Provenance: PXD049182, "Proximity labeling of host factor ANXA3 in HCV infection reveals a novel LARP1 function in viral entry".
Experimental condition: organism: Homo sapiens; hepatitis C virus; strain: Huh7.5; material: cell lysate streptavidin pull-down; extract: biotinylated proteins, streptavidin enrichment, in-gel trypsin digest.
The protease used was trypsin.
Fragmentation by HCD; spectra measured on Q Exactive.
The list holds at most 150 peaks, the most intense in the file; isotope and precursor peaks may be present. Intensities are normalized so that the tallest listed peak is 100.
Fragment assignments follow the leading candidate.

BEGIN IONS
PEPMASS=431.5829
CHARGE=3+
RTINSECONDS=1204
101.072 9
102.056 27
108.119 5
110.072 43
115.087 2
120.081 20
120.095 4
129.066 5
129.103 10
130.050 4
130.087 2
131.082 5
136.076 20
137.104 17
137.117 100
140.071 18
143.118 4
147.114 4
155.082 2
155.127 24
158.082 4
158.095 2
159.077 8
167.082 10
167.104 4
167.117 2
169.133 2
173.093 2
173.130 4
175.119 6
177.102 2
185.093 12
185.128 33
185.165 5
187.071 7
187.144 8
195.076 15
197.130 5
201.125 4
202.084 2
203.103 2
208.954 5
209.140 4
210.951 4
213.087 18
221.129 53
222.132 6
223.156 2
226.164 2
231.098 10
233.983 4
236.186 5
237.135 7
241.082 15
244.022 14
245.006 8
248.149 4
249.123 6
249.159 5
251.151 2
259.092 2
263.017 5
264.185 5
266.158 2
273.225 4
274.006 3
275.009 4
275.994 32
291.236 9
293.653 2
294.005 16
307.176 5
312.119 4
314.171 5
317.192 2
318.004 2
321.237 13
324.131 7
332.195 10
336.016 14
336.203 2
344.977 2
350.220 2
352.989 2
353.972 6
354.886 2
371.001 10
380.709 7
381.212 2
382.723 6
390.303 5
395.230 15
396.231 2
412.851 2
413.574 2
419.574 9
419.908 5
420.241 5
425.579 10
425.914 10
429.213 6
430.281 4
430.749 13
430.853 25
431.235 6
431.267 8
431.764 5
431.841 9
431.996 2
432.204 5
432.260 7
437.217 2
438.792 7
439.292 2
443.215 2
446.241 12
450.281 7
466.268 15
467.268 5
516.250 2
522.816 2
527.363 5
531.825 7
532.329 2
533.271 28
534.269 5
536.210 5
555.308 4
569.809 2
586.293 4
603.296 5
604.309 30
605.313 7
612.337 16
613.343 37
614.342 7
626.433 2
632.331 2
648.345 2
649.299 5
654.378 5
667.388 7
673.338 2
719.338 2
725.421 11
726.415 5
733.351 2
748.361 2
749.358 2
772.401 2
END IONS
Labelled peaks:
y1 +K[Label:13C(6)15N(2)]: 155.127
y2 +K[Label:13C(6)15N(2)]: 291.236
y3 +V: 390.303
y4 +H: 527.363
y4^2: 264.185
y5 +V: 626.433
y7^2 +HL: 438.792
y9^2 +GE: 531.825
y9^3: 354.886
b2 +ET: 231.098
b10^2: 569.809
y1-H2O: 137.117
y2-H2O: 273.225
y3-NH3^2: 187.144
y9-H2O^2: 522.816
b2-H2O: 213.087
b5-H2O: 536.210
b6-H2O: 649.299
b7-H2O: 748.361
b8-H2O^2: 443.215
a1: 102.056
a2: 203.103
precursor-H2O^3: 425.579
immonium H: 110.072
precursor-H2O^3+i: 425.914
y7^2+i: 439.292
y9^2+i: 532.329
b7-H2O+i: 749.358
Hits:
1. ETGEHLVHVK[Label:13C(6)15N(2)]K[Label:13C(6)15N(2)]: 0.85
2. something unlisted: 0.15
Modified residues: a heavy SILAC label on K10 and a heavy SILAC label on K11
Formula: C44[13C]12H93N13[15N]4O17
Theoretical neutral mass: 1291.7219 Da
Precursor mass error: +3.8 ppm
Cleavages seen: 7 of 10
Source protein: Filamin-A (FLNA, P21333)
Location: 2015-2025
Observed mass: 1291.727 Da
Residues the ladder does not order: E1-T2, G3-E4, H5-L6